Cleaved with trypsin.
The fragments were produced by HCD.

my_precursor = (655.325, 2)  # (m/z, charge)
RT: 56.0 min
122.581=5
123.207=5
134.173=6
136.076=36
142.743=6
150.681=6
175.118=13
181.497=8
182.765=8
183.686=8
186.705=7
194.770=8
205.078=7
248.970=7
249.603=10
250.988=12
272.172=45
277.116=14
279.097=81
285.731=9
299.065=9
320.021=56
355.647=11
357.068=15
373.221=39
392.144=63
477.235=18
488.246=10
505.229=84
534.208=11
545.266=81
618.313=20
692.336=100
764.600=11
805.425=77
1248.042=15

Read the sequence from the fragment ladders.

A neutral mass of 1308.635 Da follows from the precursor at m/z 655.325 with charge 2+.

Start at 19.018 (water plus a proton) and follow the y series from the C-terminus:
y1 175.118: +156.100 = R
y2 272.172: +97.054 = P
y3 373.221: +101.049 = T
y4 488.246: +115.025 = D
y5 545.266: +57.020 = G
y6 692.336: +147.070 = F
y7 805.425: +113.089 = L/I
Difference between MH+ and the last y ion: 504.22 = residues left unassigned

The b ions, taken from the N-terminus, build up from a proton (1.007):
b2 277.116: +276.109 = possibly E + F
b3 392.144: +115.028 = D
b4 505.229: +113.085 = L/I
b5 618.313: +113.084 = L/I

So far the sequence reads (276.109 Da)DLLFGDTPR, with masses in place of the unread parts. I and L are not distinguished.

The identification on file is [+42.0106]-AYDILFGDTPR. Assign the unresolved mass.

[+42.0106]-AY weighs 276.111, for the gap of 276.109.
Calculated mass 1308.635 Da; observed 1308.635 Da.

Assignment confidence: 0.99
Peak assignments: y1 175.118, y2 272.172, y3 373.221, y4 488.246, y5 545.266, y6 692.336, y7 805.425, b2 277.116, b3 392.144, b4 505.229, b5 618.313, a4 477.235, YD internal 279.097, Imm-Y 136.076